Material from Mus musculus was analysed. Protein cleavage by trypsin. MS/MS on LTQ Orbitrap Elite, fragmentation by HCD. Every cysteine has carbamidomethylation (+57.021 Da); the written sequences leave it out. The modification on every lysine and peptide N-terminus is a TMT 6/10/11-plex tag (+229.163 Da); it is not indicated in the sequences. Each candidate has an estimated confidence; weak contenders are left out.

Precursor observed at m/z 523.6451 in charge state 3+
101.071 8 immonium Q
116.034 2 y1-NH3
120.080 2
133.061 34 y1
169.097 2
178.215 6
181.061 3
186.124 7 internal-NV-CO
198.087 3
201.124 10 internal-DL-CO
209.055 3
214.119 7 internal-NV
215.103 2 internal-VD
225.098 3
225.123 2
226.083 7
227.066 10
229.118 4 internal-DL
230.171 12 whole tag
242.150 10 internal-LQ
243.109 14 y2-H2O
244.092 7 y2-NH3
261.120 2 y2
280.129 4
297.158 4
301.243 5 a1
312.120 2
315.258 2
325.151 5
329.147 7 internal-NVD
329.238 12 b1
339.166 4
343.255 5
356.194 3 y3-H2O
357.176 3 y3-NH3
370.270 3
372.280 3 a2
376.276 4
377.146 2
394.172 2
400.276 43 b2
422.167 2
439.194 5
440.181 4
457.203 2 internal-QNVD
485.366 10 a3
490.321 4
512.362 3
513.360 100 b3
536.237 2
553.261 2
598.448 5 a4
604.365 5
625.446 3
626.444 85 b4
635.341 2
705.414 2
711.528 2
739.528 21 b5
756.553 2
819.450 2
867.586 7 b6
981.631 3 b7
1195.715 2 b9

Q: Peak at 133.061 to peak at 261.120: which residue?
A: Difference 128.059, in line with glutamine (Q) (residue mass 128.059).

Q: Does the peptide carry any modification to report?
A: None.

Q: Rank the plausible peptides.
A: VALILQNVDLQN
Confidence: 99%

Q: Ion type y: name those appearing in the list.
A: y1 and y2.

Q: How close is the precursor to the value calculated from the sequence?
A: The m/z should be 523.6452 in theory, so the error is -0.1 ppm.

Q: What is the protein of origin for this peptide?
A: 1,4-alpha-glucan-branching enzyme (Gbe1, Q9D6Y9), residues 691 to 702.

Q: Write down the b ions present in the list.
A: b1, b2, b3, b4, b5, b6, b7 and b9.